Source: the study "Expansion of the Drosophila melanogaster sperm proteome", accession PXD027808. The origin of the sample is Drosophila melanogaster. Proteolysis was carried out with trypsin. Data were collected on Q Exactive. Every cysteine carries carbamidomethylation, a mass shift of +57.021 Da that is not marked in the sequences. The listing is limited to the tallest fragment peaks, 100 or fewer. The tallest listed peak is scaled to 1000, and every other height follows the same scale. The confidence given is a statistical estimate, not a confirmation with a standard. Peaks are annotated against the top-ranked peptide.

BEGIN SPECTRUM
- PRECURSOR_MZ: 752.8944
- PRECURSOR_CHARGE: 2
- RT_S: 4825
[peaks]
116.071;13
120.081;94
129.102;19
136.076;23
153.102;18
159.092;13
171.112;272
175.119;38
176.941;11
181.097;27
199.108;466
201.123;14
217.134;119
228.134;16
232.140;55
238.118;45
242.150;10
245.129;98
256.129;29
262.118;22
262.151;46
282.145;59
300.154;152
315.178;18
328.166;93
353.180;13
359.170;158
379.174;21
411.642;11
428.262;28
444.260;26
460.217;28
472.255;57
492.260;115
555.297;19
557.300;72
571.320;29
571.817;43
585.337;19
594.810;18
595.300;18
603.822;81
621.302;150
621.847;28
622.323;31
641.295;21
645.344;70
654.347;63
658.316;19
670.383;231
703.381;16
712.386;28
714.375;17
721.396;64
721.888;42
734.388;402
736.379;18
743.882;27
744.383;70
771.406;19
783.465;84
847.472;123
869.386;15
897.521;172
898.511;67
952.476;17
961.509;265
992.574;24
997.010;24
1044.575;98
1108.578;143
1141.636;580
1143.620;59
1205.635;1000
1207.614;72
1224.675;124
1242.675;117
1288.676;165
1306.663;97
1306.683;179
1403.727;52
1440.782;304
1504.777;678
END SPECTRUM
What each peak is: 175.12 (y1), 232.14 (y2), 379.17 (y3), 492.26 (y4), 621.30 (y5), 734.39 (y6), 847.47 (y7), 961.51 (y8), 1108.58 (y9), 1205.64 (y10), 1306.68 (y11), 1403.73 (y12), 199.11 (b2), 300.15 (b3), 658.32 (b6), 771.41 (b7), 315.18 (y3-CH4SO), 428.26 (y4-CH4SO), 557.30 (y5-CH4SO), 670.38 (y6-CH4SO), 897.52 (y8-CH4SO), 472.26 (y8-H2O²⁺), 1141.64 (y10-CH4SO), 594.81 (y10-NH3²⁺), 1288.68 (y11-H2O), 181.10 (b2-H2O), 282.15 (b3-H2O), 641.30 (b6-NH3), 171.11 (a2), 743.88 (precursor-H2O²⁺), 744.38 (precursor-NH3²⁺), 1504.78 (precursor), 217.13 (int(PF-CO)), 228.13 (int(NI)), 245.13 (int(PF)), 262.12 (int(FN)), 359.17 (int(PFN)), 460.22 (int(TPFN)), 585.34 (int(PFNIL)), 120.08 (immonium F)
Peptide matches:
* TPTPFNILELM(+15.99)GR: near certain, 99%
Mods: oxidation on M11 | Chemical formula: C67H109N17O20S | Monoisotopic mass: 1503.7756 Da | Precursor mass error: -0.9 ppm | Backbone bonds with an ion: 12 of 12 | Observed mass: 1503.774 Da | Residues the ladder does not order: none